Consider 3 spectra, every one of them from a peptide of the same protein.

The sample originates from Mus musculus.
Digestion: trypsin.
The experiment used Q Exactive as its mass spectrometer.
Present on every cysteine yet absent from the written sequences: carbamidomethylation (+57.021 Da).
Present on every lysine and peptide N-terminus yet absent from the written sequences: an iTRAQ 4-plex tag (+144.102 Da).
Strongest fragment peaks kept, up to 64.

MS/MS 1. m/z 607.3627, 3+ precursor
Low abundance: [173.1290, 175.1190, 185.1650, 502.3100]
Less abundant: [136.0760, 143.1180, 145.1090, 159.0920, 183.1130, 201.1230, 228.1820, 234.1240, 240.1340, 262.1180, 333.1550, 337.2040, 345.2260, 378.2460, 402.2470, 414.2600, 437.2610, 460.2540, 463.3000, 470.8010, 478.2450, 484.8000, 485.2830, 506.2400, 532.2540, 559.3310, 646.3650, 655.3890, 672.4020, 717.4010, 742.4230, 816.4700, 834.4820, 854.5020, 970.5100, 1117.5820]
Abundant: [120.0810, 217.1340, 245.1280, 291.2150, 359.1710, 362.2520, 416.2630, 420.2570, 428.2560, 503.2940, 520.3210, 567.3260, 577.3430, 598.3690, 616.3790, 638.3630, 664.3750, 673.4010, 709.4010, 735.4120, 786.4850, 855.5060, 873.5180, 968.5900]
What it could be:
#1 SLASLGLSLVASGGTAK: 99%
Matched peaks: 145.1090 tag ion, 173.1290 int SL-CO, 183.1130 int SL-H2O, 201.1230 int SL, 291.2150 y1, 345.2260 b2, 362.2520 y2, 416.2630 b3, 463.3000 y3, 485.2830 b4-H2O, 502.3100 y4-H2O, 503.2940 b4, 520.3210 y4, 559.3310 y5-H2O, 577.3430 y5, 598.3690 b5-H2O, 616.3790 b5, 646.3650 y6-H2O, 655.3890 b6-H2O, 664.3750 y6, 673.4010 b6, 717.4010 y7-H2O, 735.4120 y7, 786.4850 b7, 816.4700 y8-H2O, 834.4820 y8, 855.5060 b8-H2O, 873.5180 b8, 968.5900 b9-H2O

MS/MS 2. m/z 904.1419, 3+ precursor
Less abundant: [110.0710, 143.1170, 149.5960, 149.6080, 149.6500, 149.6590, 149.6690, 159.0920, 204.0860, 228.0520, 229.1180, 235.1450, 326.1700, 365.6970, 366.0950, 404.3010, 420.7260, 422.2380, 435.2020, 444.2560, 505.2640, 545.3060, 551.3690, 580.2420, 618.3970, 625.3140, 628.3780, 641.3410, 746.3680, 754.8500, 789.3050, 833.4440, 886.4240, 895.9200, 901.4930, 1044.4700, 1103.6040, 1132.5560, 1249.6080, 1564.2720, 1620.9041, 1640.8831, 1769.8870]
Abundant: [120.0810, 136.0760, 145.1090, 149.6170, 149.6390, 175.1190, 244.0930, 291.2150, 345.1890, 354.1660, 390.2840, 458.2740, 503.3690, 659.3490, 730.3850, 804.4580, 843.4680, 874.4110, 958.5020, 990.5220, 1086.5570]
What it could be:
#1 AEISNAIDQYVTGTIGEGEDLVK: 99%
Matched peaks: 136.0760 Imm-Y, 145.1090 tag ion, 229.1180 int ID, 244.0930 int DQ, 291.2150 y1, 345.1890 b2, 390.2840 y2, 458.2740 b3, 503.3690 y3, 545.3060 b4, 618.3970 y4, 641.3410 b5-H2O, 659.3490 b5, 730.3850 b6, 804.4580 y6, 843.4680 b7, 958.5020 b8, 990.5220 y8, 1086.5570 b9, 1103.6040 y9, 1249.6080 b10

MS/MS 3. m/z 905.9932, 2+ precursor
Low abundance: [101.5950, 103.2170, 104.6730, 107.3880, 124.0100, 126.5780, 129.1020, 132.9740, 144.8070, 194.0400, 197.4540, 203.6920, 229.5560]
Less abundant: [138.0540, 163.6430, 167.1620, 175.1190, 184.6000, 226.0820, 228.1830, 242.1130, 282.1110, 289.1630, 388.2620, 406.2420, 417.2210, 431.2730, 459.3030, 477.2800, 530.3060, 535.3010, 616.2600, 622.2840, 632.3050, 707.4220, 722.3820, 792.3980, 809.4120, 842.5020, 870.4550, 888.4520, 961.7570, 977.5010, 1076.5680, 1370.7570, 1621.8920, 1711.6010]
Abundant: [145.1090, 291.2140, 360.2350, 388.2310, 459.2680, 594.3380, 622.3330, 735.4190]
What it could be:
#1 SGVAYIVAPSGSTADK: 99%
Matched peaks: 145.1090 tag ion, 242.1130 int PSG, 289.1630 b2, 291.2140 y1, 360.2350 a3, 388.2310 b3, 406.2420 y2, 431.2730 a4, 459.2680 b4, 477.2800 y3, 594.3380 a5, 622.3330 b5, 707.4220 a6, 722.3820 y6, 735.4190 b6, 809.4120 y7, 888.4520 y8-H2O, 977.5010 y9, 1076.5680 y10

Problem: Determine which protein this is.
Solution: Bifunctional purine biosynthesis protein ATIC (Atic, Q9CWJ9).

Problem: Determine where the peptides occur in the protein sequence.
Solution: SLASLGLSLVASGGTAK (23-39), AEISNAIDQYVTGTIGEGEDLVK (485-507), SGVAYIVAPSGSTADK (554-569).

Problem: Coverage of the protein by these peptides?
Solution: 9% (56 of 592 residues).